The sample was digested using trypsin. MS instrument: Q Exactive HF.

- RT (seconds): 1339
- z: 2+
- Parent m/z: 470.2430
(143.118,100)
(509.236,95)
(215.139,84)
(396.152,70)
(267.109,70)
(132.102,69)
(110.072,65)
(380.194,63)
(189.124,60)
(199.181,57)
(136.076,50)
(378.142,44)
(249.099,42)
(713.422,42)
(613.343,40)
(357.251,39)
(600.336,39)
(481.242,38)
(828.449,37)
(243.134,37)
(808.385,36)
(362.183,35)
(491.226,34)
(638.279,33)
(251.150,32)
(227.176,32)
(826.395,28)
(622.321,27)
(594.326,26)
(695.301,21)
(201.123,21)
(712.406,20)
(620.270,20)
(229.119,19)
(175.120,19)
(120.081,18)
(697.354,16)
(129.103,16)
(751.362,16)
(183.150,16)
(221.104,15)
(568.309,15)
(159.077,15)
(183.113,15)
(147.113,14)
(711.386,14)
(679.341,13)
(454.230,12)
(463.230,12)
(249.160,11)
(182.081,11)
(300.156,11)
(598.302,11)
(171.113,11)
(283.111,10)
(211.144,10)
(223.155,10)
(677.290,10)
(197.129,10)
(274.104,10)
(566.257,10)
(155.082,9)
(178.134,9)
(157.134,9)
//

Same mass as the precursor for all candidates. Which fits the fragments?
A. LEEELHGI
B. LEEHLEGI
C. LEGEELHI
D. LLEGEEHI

B; LEEHLEGI.

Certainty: very strong, 99%
Explained peaks: y1 at 132.102, y2 at 189.124, y5 at 568.309, y6 at 697.354, y7 at 826.395, b2 at 243.134, b4 at 509.236, b5 at 622.321, b6 at 751.362, b7 at 808.385, y2-18 at 171.113, y3-18 at 300.156, y6-18 at 679.341, b4-18 at 491.226, a2 at 215.139, a4 at 481.242, a5 at 594.326, internal EHL-18 at 362.183, internal EEH-18 at 378.142, internal EHL at 380.194, internal EEH at 396.152, immonium H at 110.072